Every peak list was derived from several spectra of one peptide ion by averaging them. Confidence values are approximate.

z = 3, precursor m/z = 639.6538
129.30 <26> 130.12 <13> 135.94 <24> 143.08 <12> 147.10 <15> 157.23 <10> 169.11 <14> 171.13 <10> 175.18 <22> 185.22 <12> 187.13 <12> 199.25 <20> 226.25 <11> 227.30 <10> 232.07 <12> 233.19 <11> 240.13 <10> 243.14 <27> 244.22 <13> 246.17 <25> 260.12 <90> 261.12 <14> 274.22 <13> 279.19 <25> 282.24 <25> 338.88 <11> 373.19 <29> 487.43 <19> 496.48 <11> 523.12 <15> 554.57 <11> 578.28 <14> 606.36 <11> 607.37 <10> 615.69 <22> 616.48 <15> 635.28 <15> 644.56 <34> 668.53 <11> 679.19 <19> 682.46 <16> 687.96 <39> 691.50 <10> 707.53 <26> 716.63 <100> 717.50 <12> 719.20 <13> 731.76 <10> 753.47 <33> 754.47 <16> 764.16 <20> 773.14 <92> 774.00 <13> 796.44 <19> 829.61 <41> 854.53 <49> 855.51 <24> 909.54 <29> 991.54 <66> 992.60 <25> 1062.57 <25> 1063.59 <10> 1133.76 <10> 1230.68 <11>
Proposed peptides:
1) VC[Carbamidomethyl]IIGSGPAAHTAAMYAAR (confident, 99%)
Formula: C82H133N25O24S2
Matched intensity: 57%
Cleavages seen: 14 of 18
Fragment assignments: 175.18 (y1) | 246.17 (y2) | 682.46 (y6) | 753.47 (y7) | 854.53 (y8) | 991.54 (y9) | 496.48 (y9++) | 1062.57 (y10) | 1230.68 (y12) | 644.56 (y13++) | 687.96 (y14++) | 716.63 (y15++) | 773.14 (y16++) | 829.61 (y17++) | 909.54 (y18++) | 260.12 (b2) | 373.19 (b3) | 487.43 (y9-H2O++) | 707.53 (y15-H2O++) | 232.07 (a2) | 754.47 (y7 iso1) | 992.60 (y9 iso1)

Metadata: The biological source of the sample is Zea mays. The peptide ions were fragmented by HCD. Expect fragment mass errors of up to 0.5 m/z.